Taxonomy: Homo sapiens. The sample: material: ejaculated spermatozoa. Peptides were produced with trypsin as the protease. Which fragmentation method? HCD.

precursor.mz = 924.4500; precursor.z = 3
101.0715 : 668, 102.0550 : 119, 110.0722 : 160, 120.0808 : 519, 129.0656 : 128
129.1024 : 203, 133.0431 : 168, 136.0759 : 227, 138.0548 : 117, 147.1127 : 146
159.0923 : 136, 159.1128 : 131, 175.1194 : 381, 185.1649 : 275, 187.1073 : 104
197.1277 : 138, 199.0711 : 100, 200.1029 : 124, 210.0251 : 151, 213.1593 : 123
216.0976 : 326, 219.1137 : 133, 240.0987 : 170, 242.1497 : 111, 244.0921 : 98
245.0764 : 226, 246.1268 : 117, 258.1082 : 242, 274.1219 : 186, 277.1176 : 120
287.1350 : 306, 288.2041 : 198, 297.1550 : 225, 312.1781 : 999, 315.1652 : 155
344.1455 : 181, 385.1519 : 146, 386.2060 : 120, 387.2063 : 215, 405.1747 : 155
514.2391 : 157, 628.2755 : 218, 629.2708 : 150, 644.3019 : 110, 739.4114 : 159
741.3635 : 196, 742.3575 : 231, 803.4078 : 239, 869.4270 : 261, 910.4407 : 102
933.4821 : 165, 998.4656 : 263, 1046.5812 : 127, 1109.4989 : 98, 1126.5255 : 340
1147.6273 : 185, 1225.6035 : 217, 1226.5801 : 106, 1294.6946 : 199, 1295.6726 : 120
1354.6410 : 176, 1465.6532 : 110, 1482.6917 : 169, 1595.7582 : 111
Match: VSQAFEQLC(+57.02)LLQEVQQ(+0.98)QLNSDHR
Certainty: 90%
Modifications: carbamidomethylation on C9 and deamidation on Q16
Precursor error: -2.3 ppm
Matched intensity: 66%
Cleavages seen: 15 of 22
Protein: Tektin-2 (TEKT2, Q9UIF3)
Organism: Homo sapiens
Measured neutral mass: 2770.328 Da
Order taken from the database: V1-S2, F5-L10, S20-D21
Identified fragments: 175.1194 (y1) | 312.1781 (y2) | 514.2391 (y4) | 628.2755 (y5) | 741.3635 (y6) | 869.4270 (y7) | 998.4656 (y8) | 1126.5255 (y9) | 1225.6035 (y10) | 1354.6410 (y11) | 1482.6917 (y12) | 1595.7582 (y13) | 187.1073 (b2) | 315.1652 (b3) | 386.2060 (b4) | 1109.4989 (y9-NH3) | 1465.6532 (y12-NH3) | 297.1550 (b3-H2O) | 644.3019 (b6-H2O) | 159.1128 (a2) | 200.1029 (int. QA) | 216.0976 (int. SQ) | 219.1137 (int. AF) | 240.0987 (int. EQ-H2O) | 242.1497 (int. QL) | 246.1268 (int. LC(+57.02)-CO) | 258.1082 (int. EQ) | 274.1219 (int. LC(+57.02)) | 277.1176 (int. FE) | 287.1350 (int. SQA) | 387.2063 (int. LC(+57.02)L) | 405.1747 (int. FEQ) | 101.0715 (immonium Q) | 102.0550 (immonium E) | 110.0722 (immonium H) | 120.0808 (immonium F) | 133.0431 (immonium C(cam))